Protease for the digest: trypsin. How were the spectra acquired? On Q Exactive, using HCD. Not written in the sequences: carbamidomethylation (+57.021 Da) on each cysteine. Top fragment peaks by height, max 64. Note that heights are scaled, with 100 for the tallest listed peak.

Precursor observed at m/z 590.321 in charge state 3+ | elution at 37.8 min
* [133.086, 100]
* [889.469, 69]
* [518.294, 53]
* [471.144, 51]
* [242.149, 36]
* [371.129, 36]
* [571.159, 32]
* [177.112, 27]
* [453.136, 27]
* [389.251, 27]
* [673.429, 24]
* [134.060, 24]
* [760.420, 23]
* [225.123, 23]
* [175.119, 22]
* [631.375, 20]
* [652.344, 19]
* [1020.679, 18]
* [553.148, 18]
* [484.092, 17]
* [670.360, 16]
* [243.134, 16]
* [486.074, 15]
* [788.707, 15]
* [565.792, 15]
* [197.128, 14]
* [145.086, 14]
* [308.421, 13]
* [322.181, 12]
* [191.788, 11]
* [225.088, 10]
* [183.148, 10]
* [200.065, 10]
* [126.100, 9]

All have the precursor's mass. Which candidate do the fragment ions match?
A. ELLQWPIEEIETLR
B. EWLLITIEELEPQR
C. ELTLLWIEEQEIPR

Option: A; peptide: ELLQWPIEEIETLR.

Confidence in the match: high, 99%
Annotation: [(175.12, "y1"), (225.12, "b2-H2O"), (243.13, "b2"), (389.25, "y3"), (518.29, "y4"), (631.38, "y5"), (652.34, "b5-H2O"), (670.36, "b5"), (760.42, "y6"), (889.47, "y7")]